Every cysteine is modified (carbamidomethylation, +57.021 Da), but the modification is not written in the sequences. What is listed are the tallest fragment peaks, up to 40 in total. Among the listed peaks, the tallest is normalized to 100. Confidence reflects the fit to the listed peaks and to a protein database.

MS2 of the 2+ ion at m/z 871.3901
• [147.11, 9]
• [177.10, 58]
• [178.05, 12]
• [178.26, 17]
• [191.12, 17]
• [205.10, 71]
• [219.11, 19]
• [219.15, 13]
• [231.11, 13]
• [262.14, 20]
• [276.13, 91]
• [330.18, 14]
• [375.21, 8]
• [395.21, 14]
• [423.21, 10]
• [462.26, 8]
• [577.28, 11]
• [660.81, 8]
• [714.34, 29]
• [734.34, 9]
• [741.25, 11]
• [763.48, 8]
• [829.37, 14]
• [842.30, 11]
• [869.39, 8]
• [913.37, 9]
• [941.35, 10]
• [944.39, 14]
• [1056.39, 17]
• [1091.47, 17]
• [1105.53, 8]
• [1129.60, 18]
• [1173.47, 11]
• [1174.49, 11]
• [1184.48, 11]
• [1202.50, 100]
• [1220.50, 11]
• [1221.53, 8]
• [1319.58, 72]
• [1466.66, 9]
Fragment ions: 147.11 (y1 +K), 262.14 (y2 +D), 462.26 (y4 +TV), 577.28 (y5 +D), 714.34 (y6 +H), 829.37 (y7 +D), 944.39 (y8 +D), 1091.47 (y9 +F), 1220.50 (y10 +T(fo)), 1319.58 (y11 +V), 1466.66 (y12 +F), 205.10 (b2 +GF), 276.13 (b3 +A), 423.21 (b4 +F), 1202.50 (y10-H2O), 177.10 (a2), 395.21 (a4), 191.12 (int(FA-CO)), 219.11 (int(FA))
Best candidate: GFAFVT(fo)FDDHDTVDK 90%
Modified residues: formylation on T6; Elemental formula: C79H108N18O27; Monoisotopic mass: 1740.7631 Da; Explained intensity: 72%; Bond coverage: 12 of 14

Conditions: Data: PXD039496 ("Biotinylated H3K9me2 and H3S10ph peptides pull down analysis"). Species sampled: Mus musculus. Experimental condition: strain: EGFP-SSC cell line; material: spermatogonial stem cell lysate; treatment: H3K9me2 peptide bait; time: 48 h differentiation co-culture; extract: biotin-streptavidin peptide pull-down, on-bead digest. The proteins were cleaved with trypsin. Mass spectrometer used: Orbitrap Fusion Lumos. Multiply charged fragments may be listed at their singly charged m/z, since the data were charge-deconvoluted.